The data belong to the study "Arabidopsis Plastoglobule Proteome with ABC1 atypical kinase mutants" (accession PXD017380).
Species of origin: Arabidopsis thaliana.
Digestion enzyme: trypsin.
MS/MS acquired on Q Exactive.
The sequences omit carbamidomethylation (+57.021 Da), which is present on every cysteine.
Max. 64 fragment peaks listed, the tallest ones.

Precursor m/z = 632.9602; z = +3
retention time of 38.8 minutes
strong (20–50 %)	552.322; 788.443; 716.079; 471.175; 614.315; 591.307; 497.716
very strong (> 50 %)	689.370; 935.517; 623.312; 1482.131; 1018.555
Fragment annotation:
y4	552.322
y5	689.370
y6	788.443
y7	935.517
y9^2	623.312
y8-CH4SO	1018.555
y9-H2O^2	614.315
First choice: EPFDYYM(+15.99)FVHTYIR
Assignment confidence: probable, 90%
PTMs: oxidation on M7
Elemental formula: C91H121N19O24S
Calculated monoisotopic mass: 1895.8553 Da
Precursor mass error: +1.9 ppm
Intensity explained: 72%
Bonds covered: 5 of 13
Order not shown by the fragments: E1-Y5, Y6-M7, T11-R14